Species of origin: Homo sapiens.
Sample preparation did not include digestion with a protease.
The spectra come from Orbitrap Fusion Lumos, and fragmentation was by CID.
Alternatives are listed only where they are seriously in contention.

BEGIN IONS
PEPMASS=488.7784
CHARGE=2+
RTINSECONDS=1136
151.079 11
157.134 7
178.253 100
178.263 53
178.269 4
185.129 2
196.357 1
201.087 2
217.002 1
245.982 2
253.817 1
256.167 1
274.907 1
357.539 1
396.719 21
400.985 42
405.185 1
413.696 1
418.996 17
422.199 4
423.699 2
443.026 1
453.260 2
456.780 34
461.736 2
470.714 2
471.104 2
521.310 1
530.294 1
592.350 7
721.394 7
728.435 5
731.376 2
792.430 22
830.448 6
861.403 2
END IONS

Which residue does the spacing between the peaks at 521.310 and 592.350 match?
The peaks are 71.040 apart, matching alanine (A) with residue mass 71.037.

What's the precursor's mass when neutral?
975.542 Da, obtained as 2 × (m/z − 1.00728).

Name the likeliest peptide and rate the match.
AIAEAM[Oxidation]KVK
Est. probability: 99%

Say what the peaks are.
y4 521.310
y5 592.350
y6 721.394
y7 792.430
y7²⁺ 396.719
y8²⁺ 453.260
b2 185.129
b3 256.167
b7 731.376
b8 830.448
y7-CH4SO 728.435
a2 157.134
parent-CH4SO²⁺ 456.780